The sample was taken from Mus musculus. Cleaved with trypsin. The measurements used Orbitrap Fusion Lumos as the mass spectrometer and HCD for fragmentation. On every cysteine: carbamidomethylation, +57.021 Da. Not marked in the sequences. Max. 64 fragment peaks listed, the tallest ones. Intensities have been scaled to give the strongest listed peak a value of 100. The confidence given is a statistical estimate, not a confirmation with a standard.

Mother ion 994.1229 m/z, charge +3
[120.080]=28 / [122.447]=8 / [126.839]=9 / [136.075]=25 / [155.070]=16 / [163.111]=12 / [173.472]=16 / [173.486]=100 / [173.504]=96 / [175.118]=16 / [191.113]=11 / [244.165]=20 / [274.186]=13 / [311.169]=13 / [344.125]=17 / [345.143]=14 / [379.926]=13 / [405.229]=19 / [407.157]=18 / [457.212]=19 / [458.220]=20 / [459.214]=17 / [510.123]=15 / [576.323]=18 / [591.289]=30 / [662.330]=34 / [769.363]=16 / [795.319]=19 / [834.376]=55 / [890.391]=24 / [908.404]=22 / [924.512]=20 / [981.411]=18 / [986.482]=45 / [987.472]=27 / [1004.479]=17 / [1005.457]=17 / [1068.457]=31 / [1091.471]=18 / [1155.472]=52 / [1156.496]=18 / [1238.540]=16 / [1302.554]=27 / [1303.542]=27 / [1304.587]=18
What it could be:
#1 YDQATDTILTVTENIFSSM[Oxidation]GDAGEMVR (confident)
Mods: oxidation on M19; Precursor error: -0.3 ppm; From protein: Talin-1 (Tln1, P26039); Residues: 798-824; Observed mass: 2979.347 Da; Stretches of unproven order: Y1-Q3, A4-T7, L9-I15, G20-D21, G23-E24
Assigned peaks:
[120.080]=28 immonium F / [122.447]=8 ? / [126.839]=9 ? / [136.075]=25 immonium Y / [155.070]=16 ? / [163.111]=12 ? / [173.472]=16 ? / [173.486]=100 ? / [173.504]=96 ? / [175.118]=16 y1 / [191.113]=11 ? / [244.165]=20 ? / [274.186]=13 y2 / [311.169]=13 ? / [344.125]=17 ? / [345.143]=14 TEN internal / [379.926]=13 ? / [405.229]=19 y3 / [407.157]=18 b3 / [457.212]=19 ? / [458.220]=20 ? / [459.214]=17 ? / [510.123]=15 ? / [576.323]=18 ? / [591.289]=30 y5 / [662.330]=34 y6 / [769.363]=16 ? / [795.319]=19 b7 / [834.376]=55 y8 / [890.391]=24 b8-H2O / [908.404]=22 b8 / [924.512]=20 ? / [981.411]=18 y9 / [986.482]=45 ? / [987.472]=27 ? / [1004.479]=17 ? / [1005.457]=17 ? / [1068.457]=31 y10 / [1091.471]=18 ? / [1155.472]=52 y11 / [1156.496]=18 ? / [1238.540]=16 ? / [1302.554]=27 y12 / [1303.542]=27 ? / [1304.587]=18 ?